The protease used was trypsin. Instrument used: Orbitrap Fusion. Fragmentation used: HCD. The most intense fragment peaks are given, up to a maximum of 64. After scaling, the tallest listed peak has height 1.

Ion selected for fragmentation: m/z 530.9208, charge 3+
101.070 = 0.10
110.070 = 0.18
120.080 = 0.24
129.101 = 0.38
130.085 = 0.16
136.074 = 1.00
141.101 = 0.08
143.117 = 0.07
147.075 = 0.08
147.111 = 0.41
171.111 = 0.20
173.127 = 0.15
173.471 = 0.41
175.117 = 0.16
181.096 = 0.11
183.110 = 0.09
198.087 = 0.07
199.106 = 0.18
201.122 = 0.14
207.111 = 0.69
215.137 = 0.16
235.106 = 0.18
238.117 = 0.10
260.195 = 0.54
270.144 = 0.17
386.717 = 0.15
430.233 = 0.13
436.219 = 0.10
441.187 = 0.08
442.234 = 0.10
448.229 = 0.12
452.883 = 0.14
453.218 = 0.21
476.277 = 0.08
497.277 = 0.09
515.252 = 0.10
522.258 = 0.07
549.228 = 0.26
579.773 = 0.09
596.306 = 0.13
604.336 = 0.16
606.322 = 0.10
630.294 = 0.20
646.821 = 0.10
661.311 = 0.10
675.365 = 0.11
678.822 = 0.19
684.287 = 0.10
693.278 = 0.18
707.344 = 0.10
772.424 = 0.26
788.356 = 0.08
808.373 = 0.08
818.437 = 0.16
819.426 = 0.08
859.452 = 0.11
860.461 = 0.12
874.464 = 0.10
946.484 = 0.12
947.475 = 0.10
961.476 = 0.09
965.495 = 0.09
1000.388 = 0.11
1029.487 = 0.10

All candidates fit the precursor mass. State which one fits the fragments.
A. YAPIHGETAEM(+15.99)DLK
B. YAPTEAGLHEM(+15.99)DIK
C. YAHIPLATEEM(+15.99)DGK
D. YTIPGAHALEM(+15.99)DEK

Candidate B: YAPTEAGLHEM(+15.99)DIK. Series b and y, matched ions: 6 for A, 10 for B, 3 for C and 1 for D.

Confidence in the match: very strong
Annotation:
- 110.07: imm H
- 129.10: y1-H2O
- 130.09: y1-NH3
- 136.07: imm Y
- 147.11: y1
- 207.11: a2
- 235.11: b2
- 260.20: y2
- 270.14: internal APT
- 452.88: y12+++
- 453.22: y12+++ iso1
- 515.25: y9++
- 522.26: y4
- 579.77: y10++
- 630.29: y11++
- 646.82: y12-CH4SO++
- 678.82: y12++
- 788.36: y6
- 965.50: y9-CH4SO
- 1029.49: y9